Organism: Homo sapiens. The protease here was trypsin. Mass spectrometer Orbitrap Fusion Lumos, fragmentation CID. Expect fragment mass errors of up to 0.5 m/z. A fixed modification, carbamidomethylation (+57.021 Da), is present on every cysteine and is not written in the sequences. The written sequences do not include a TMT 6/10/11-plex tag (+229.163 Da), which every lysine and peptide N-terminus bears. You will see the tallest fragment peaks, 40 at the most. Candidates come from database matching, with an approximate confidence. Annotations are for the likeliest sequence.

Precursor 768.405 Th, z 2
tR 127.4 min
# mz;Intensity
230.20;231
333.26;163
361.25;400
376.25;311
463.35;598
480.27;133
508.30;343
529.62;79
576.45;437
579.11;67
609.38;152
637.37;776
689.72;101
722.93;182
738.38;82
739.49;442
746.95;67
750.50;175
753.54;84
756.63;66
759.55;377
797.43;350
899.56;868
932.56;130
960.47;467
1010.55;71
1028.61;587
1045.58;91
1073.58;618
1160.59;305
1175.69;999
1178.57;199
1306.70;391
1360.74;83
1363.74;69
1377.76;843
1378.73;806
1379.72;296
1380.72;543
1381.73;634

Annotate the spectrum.
- 376.25: y1 +K
- 463.35: y2 +S
- 576.45: y3 +L
- 739.49: y4 +Y
- 899.56: y5 +C
- 1028.61: y6 +E
- 1175.69: y7 +F
- 361.25: b1 +M
- 508.30: b2 +F
- 637.37: b3 +E
- 797.43: b4 +C
- 960.47: b5 +Y
- 1073.58: b6 +L
- 1160.59: b7 +S
- 1010.55: y6-H2O
- 333.26: a1
- 480.27: a2
- 609.38: a3
- 932.56: a5
- 1045.58: a6
- 759.55: p-H2O²⁺

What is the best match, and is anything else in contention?
MFECYLSK [secure, 99%]